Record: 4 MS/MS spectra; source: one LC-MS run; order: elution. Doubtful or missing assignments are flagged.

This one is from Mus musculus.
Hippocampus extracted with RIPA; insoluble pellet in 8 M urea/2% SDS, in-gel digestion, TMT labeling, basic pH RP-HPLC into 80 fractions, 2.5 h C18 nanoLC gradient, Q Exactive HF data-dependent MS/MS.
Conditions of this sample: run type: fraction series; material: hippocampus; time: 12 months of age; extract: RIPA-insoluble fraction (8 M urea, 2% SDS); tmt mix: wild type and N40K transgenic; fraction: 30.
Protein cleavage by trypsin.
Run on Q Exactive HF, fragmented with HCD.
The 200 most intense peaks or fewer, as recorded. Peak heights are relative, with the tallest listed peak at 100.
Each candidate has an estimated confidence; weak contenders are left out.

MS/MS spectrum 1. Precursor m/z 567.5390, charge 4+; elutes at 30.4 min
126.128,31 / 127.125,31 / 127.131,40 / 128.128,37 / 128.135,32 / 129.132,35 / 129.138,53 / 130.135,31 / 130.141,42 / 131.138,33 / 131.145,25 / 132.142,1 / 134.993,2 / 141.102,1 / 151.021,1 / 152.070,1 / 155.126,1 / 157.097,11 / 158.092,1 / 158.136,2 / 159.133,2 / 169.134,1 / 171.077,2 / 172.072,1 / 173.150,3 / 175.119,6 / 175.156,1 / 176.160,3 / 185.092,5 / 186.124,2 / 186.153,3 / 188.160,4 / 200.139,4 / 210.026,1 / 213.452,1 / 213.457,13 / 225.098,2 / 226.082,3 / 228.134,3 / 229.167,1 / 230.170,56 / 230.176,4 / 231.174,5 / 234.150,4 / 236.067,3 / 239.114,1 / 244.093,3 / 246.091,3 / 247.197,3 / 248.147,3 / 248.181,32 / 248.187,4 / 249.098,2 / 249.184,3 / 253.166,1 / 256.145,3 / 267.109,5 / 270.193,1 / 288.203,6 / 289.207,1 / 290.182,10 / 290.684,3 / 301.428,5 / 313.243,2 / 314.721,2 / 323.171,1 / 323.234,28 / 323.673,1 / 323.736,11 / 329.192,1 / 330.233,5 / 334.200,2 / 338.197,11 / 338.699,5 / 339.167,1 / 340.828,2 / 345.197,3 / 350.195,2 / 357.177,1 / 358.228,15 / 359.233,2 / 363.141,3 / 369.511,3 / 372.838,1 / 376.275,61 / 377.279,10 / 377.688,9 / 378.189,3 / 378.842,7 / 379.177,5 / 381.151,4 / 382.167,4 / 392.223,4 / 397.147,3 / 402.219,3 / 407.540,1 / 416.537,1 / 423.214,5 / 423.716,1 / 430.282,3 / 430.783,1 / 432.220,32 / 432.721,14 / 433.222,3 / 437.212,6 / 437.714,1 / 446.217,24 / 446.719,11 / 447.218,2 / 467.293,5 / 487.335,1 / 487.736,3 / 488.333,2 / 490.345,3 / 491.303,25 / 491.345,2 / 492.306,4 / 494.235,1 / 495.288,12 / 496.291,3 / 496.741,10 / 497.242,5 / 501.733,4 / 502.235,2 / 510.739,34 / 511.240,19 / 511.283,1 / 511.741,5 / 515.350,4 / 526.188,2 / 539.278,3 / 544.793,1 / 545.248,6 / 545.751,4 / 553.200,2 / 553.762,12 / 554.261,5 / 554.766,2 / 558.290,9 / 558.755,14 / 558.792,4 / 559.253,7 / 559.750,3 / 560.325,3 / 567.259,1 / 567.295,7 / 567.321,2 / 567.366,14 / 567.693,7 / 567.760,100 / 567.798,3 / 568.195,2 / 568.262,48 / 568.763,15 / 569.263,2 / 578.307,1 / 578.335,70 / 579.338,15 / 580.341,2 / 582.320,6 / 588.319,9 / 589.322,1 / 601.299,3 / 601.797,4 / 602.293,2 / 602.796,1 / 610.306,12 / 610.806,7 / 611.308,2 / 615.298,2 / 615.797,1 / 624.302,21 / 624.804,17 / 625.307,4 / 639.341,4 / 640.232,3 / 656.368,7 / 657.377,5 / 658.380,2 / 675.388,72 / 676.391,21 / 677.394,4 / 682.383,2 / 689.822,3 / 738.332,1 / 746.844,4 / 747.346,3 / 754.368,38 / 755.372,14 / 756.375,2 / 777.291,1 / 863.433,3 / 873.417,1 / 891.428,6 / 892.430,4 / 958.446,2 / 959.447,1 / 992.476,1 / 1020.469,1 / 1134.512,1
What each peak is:
ion	m/z
y(4)	675.388
y(3)	578.335
y(1)	376.275
tag ion	230.170
tag reporter	129.138
tag reporter	130.141
tag reporter	127.131
b(5)	754.368
tag reporter	128.128
tag reporter	129.132
b(7)^2	510.739
tag reporter	131.138
tag reporter	128.135
tag reporter	126.128
tag reporter	130.135
tag reporter	127.125
tag reporter	131.145
y(2)	491.303
b(6)^2	446.217
b(9)^2	624.302
y(4)+i	676.391
b(7)^2+i	511.240
b(9)^2+i	624.804
y(3)+i	579.338
b(1)	358.228
b(8)-H2O^2	558.755
b(5)+i	755.372
b(2)	495.288
b(6)^2+i	446.719
y(4)^2	338.197
int(PS-CO)	157.097
y(1)+i	377.279
b(5)^2	377.688
b(8)-H2O^2+i	559.253
b(8)^3	378.842
b(6)	891.428
b(6)-H2O^2	437.212
b(3)	582.320
b(7)^2+2i	511.741
int(PS)	185.092
a(1)	330.233
b(8)^3+i	379.177
y(4)-H2O	657.377
y(4)^2+i	338.699
a(2)	467.293
int(HE)	267.109
tag ion+i	231.174
y(2)+i	492.306
int(NL-CO)	200.139
y(4)+2i	677.394
int(HEN)	381.151
b(9)^2+2i	625.307
b(11)^2	746.844
b(7)-H2O^2	501.733
b(4)	639.341
b(6)+i	892.430
y(3)-H2O	560.325
int(EN)	244.093
a(6)	863.433
int(MN)	246.091
b(8)-H2O^2+2i	559.750
b(5)^2+i	378.189
b(11)^2+i	747.346
b(10)^2	689.822
int(HSGD)	397.147
int(HEN-H2O)	363.141
int(NL)	228.134
int(EN-H2O)	226.082
b(2)+i	496.291
b(2)^2	248.147
b(7)^3	340.828
int(HS)	225.098
y(3)+2i	580.341
b(5)+2i	756.375
b(1)+i	359.233
b(7)-H2O^2+i	502.235
y(4)-H2O+i	658.380
b(9)-H2O^2	615.298
int(HE-H2O)	249.098
b(6)^2+2i	447.218
b(7)	1020.469
b(9)^3	416.537
int(HE-CO)	239.114
int(ENL)	357.177
int(HENL)	494.235
int(ENL-H2O)	339.167
b(8)	1134.512
b(6)-H2O^2+i	437.714
a(7)	992.476
b(6)-H2O	873.417
b(11)-NH3^2	738.332
tag reporter+i	132.142
b(9)-H2O^2+i	615.797
y(4)-H2O^2	329.192
Possible peptides:
1. (tmt)-QHSGDHENLMNVPSDK(tmt) via the M+1 peak (almost certain, 99%)
Molecular formula: C89[13C]8H154N26[15N]2O32S

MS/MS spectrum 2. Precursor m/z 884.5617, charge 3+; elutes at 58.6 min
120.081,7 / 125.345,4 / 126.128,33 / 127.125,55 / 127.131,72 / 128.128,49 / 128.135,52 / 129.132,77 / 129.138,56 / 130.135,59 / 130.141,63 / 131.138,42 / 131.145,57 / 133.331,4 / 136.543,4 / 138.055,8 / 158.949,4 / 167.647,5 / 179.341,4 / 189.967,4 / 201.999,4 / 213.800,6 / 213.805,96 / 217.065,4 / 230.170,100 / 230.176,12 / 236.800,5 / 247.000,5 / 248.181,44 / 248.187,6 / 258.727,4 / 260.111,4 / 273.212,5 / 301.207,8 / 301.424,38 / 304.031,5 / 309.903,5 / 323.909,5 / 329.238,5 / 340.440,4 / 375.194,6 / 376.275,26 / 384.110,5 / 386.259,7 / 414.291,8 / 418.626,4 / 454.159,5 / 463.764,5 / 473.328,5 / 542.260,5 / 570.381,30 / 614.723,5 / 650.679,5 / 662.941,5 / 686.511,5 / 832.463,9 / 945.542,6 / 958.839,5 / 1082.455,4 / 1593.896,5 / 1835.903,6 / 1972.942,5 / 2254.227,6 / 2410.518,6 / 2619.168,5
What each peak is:
ion	m/z
tag ion	230.170
tag reporter	129.132
tag reporter	127.131
tag reporter	130.141
tag reporter	130.135
tag reporter	131.145
tag reporter	129.138
tag reporter	127.125
tag reporter	128.135
tag reporter	128.128
tag reporter	131.138
tag reporter	126.128
y(3)	570.381
y(1)	376.275
b(6)	832.463
b(2)	414.291
b(1)	301.207
b(7)	945.542
y(2)	473.328
a(1)	273.212
Possible peptides:
1. (tmt)-ALTESTLPK(tmt)PVQK(tmt)PPK(tmt) via the M+1 peak (highly likely, 90%)
Molecular formula: C111[13C]16H216N24[15N]4O31

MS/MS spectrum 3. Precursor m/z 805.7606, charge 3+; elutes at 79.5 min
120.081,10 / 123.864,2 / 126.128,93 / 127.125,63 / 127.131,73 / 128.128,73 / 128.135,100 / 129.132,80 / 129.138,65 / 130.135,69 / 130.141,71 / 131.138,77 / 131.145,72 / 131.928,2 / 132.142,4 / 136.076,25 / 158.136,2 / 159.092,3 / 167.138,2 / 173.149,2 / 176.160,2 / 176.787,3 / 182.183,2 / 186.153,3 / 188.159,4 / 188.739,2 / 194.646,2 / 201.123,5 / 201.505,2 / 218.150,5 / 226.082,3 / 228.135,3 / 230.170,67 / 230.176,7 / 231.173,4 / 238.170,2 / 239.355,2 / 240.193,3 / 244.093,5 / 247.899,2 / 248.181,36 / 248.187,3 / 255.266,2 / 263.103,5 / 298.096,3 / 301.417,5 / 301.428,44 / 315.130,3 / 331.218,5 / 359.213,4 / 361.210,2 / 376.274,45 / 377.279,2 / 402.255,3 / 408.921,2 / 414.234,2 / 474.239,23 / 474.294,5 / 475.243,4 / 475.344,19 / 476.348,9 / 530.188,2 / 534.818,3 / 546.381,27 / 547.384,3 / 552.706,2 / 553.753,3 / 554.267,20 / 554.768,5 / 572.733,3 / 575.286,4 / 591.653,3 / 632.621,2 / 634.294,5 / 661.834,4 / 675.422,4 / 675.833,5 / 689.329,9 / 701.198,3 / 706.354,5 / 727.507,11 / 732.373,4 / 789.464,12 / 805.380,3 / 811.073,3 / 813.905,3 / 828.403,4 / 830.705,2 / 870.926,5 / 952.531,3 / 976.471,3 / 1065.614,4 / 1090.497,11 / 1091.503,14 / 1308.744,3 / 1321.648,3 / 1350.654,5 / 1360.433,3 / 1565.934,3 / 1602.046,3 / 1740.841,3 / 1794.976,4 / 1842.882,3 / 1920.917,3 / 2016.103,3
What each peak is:
ion	m/z
tag reporter	128.135
tag reporter	126.128
tag reporter	129.132
tag reporter	131.138
tag reporter	127.131
tag reporter	128.128
tag reporter	131.145
tag reporter	130.141
tag reporter	130.135
tag ion	230.170
tag reporter	129.138
tag reporter	127.125
y(1)	376.274
y(3)	546.381
immonium Y	136.076
b(2)	474.239
b(7)^2	554.267
y(2)	475.344
b(7)-NH3+i	1091.503
y(5)	789.464
b(7)-NH3	1090.497
immonium F	120.081
b(4)	689.329
y(2)+i	476.348
b(7)^2+i	554.768
a(1)	331.218
tag ion+i	231.173
y(7)	1065.614
b(5)-NH3	828.403
tag reporter+i	132.142
b(2)+i	475.243
y(4)	675.422
b(1)	359.213
b(3)	575.286
int(NEA)	315.130
y(6)	952.531
y(3)+i	547.384
y(1)+i	377.279
Possible peptides:
1. (tmt)-EDTNRFDLELYNEAVK(tmt) via the M+1 peak (about even, 45%)
2. (tmt)-EDTN(deam)RFDLELYNEAVK(tmt) (less likely, 10%)

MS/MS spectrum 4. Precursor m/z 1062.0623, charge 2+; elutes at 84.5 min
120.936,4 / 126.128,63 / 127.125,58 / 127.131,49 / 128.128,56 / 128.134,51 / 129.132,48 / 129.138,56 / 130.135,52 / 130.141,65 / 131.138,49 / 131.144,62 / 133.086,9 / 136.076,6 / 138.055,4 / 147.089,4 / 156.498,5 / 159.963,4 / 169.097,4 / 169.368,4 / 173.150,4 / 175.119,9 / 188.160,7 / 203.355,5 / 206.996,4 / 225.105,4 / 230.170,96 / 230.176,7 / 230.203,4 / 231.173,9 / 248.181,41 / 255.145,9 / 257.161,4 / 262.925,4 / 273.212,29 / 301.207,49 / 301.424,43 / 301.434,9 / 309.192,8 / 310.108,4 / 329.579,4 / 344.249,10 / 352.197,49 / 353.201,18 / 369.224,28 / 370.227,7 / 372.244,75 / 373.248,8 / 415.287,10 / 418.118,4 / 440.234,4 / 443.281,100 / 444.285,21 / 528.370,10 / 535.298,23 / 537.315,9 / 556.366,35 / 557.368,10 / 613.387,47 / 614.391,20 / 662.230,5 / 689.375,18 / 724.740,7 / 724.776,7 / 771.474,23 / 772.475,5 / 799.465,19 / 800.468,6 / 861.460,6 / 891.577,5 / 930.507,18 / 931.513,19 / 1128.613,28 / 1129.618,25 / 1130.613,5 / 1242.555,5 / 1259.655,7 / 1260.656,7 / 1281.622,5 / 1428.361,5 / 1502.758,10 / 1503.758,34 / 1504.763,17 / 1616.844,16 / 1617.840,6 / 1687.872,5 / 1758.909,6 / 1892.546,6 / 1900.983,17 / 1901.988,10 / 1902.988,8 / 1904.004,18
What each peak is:
ion	m/z
b(3)	443.281
tag ion	230.170
b(2)	372.244
tag reporter	130.141
tag reporter	126.128
tag reporter	131.144
tag reporter	127.125
tag reporter	128.128
tag reporter	129.138
tag reporter	130.135
tag reporter	128.134
b(1)	301.207
tag reporter	127.131
tag reporter	131.138
y(3)-NH3	352.197
tag reporter	129.132
b(5)	613.387
b(4)	556.366
y(15)-CH4SO+i	1503.758
a(1)	273.212
y(12)-CH4SO	1128.613
y(3)	369.224
y(12)-CH4SO+i	1129.618
a(6)	771.474
b(3)+i	444.285
b(5)+i	614.391
b(6)	799.465
b(7)+i	931.513
y(3)-NH3+i	353.201
b(7)	930.507
y(15)-CH4SO+2i	1504.763
a(3)	415.287
y(15)-CH4SO	1502.758
a(4)	528.370
b(4)+i	557.368
a(2)	344.249
y(2)-NH3	255.145
y(1)	175.119
tag ion+i	231.173
y(5)	537.315
b(2)+i	373.248
y(13)-CH4SO+i	1260.656
y(13)-CH4SO	1259.655
y(3)+i	370.227
b(6)+i	800.468
y(9)-CH4SO	861.460
a(6)+i	772.475
y(12)-CH4SO+2i	1130.613
int(PA)	169.097
Possible peptides:
1. (tmt)-AAAIGWMPVASGPM(ox)PAPPR via the M+1 peak (more likely than not, 70%)
2. (tmt)-AAAIGWMP(ox)VASGPMPAPPR via the M+1 peak (less likely, 15%)
3. (tmt)-AAAIGWMPVASGP(ox)MPAPPR via the M+1 peak (less likely, 10%)
The site of the modification is ambiguous.